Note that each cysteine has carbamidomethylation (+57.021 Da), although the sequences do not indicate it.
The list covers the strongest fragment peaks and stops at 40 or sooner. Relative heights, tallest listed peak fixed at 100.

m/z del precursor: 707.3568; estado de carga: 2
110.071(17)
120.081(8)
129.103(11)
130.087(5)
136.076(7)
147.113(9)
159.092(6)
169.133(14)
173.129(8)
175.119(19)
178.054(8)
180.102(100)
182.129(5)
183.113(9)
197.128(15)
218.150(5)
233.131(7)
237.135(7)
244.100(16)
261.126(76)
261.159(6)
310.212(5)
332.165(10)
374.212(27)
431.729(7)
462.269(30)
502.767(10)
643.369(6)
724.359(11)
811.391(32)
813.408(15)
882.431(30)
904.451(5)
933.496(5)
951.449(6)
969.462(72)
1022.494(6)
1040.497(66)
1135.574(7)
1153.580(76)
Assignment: IM[+15.9949]LASASFDSTVR - 0.50; else LM[+15.9949]LASASFDSTVR - 0.50
Mass alone cannot separate the I and L versions.
Assignments (top candidate):
m/z 120.081: Imm-F
m/z 175.119: y(1)
m/z 197.128: b(2)-CH4SO
m/z 233.131: a(2)
m/z 261.126: b(2)
m/z 310.212: b(3)-CH4SO
m/z 332.165: internal-M[+15.9949]LA
m/z 374.212: b(3)
m/z 462.269: y(4)
m/z 724.359: y(6)
m/z 811.391: y(7)
m/z 882.431: y(8)
m/z 951.449: y(9)-H2O
m/z 969.462: y(9)
m/z 1022.494: y(10)-H2O
m/z 1040.497: y(10)
m/z 1135.574: y(11)-H2O
m/z 1153.580: y(11)

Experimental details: Peptides were generated by digestion with trypsin. The method of fragmentation was HCD.